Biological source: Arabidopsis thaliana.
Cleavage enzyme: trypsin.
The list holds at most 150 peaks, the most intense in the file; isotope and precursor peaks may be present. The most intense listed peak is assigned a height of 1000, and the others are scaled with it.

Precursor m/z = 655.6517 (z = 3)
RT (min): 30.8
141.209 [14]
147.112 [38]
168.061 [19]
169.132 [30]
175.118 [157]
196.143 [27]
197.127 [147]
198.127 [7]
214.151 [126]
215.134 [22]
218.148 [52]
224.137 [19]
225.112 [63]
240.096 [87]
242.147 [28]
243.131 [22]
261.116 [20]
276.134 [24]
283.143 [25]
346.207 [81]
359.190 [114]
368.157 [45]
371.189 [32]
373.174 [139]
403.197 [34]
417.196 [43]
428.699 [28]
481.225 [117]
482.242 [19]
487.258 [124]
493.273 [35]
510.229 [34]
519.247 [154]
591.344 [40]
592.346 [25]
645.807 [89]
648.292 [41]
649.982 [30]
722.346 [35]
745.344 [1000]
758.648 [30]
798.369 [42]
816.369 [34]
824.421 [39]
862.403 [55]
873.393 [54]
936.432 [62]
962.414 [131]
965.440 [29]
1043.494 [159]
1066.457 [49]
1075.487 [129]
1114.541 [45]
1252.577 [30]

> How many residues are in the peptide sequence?
It has 17 residues.

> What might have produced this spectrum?
QIEQQSHAGLQPETQDR - very high

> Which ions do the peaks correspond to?
175.12 is y1; 214.15 is a2; 224.14 is b2-H2O; 242.15 is b2; 243.13 is int. IE; 371.19 is b3; 373.17 is y6 2+; 417.20 is b7-H2O 2+; 428.70 is y7-NH3 2+; 481.23 is b9-H2O 2+; 519.25 is y4; 648.29 is y5; 649.98 is precursor-NH3 3+; 745.34 is y6; 862.40 is y15 2+; 873.39 is y7; 962.41 is b9-NH3; 1043.49 is y9; 1075.49 is b10-NH3; 1114.54 is y10

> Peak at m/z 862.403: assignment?
m/z 862.403 is due to y15 2+, that is, the last 15 residues (EQQSHAGLQPETQDR), charge 2+.

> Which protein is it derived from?
Protein SWOLLEN 1 (SWO1, F4JP43), residues 1310 to 1326; it is shared, with other genes numbering 5.

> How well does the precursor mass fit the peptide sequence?
The calculated m/z equals 655.6522; accordingly, the error equals -0.8 ppm.

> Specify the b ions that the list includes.
b2 and b3.